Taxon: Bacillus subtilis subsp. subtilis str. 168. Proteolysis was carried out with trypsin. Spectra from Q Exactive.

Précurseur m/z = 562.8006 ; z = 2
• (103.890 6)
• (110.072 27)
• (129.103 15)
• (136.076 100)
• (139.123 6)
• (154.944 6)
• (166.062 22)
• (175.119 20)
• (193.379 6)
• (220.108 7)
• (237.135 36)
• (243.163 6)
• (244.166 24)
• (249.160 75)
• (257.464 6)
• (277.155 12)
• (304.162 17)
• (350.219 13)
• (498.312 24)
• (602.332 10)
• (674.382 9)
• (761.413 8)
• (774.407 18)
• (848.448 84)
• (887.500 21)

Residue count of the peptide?
Length: 9 residues.

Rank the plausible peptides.
YLSSLKEER (secure)

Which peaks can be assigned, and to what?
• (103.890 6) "?"
• (110.072 27) "?"
• (129.103 15) "?"
• (136.076 100) "immonium Y"
• (139.123 6) "?"
• (154.944 6) "?"
• (166.062 22) "?"
• (175.119 20) "y1"
• (193.379 6) "?"
• (220.108 7) "?"
• (237.135 36) "?"
• (243.163 6) "?"
• (244.166 24) "?"
• (249.160 75) "a2"
• (257.464 6) "?"
• (277.155 12) "b2"
• (304.162 17) "y2"
• (350.219 13) "?"
• (498.312 24) "?"
• (602.332 10) "?"
• (674.382 9) "y5"
• (761.413 8) "y6"
• (774.407 18) "?"
• (848.448 84) "y7"
• (887.500 21) "?"

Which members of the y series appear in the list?
y1, y2, y5, y6 and y7.

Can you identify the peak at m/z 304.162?
Ion: y2. m/z: 304.162. Corresponds to the last 2 residues (ER), charge 1+.

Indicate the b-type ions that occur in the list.
b2.

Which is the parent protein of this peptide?
6-phosphogluconate dehydrogenase, NAD(+)-dependent, decarboxylating (gntZ, P12013), residues 287 to 295.